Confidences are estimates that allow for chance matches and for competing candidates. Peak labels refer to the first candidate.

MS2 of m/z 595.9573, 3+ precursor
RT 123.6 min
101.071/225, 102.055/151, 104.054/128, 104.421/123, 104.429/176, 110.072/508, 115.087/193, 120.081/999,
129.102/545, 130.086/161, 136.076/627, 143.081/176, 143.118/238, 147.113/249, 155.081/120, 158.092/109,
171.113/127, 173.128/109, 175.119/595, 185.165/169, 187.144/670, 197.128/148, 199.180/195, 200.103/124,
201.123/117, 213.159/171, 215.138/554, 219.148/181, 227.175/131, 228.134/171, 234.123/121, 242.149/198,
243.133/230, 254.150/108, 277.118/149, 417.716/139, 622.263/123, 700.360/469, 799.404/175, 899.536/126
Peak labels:
175.119 → y1
700.360 → y6
143.081 → b2
242.149 → b3
158.092 → y1-17
115.087 → a2
102.055 → imm(E)
104.054 → imm(M)
110.072 → imm(H)
120.081 → imm(F)
Leading candidate: AAVFELGM(ox)NHPGEIER (very likely)
Modified residues: oxidation on M8
Elemental formula: C77H120N22O25S
Monoisotopic mass: 1784.8516 Da
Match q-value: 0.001
Measured neutral mass: 1784.850 Da
Order not fixed by the main ion series: F4-H10, P11-E15

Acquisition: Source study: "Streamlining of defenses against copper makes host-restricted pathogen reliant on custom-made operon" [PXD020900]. The sample comes from Bordetella bronchiseptica. The sample: material: cells; medium: Stainer-Scholte medium. Enzyme: trypsin. Recorded on Q Exactive.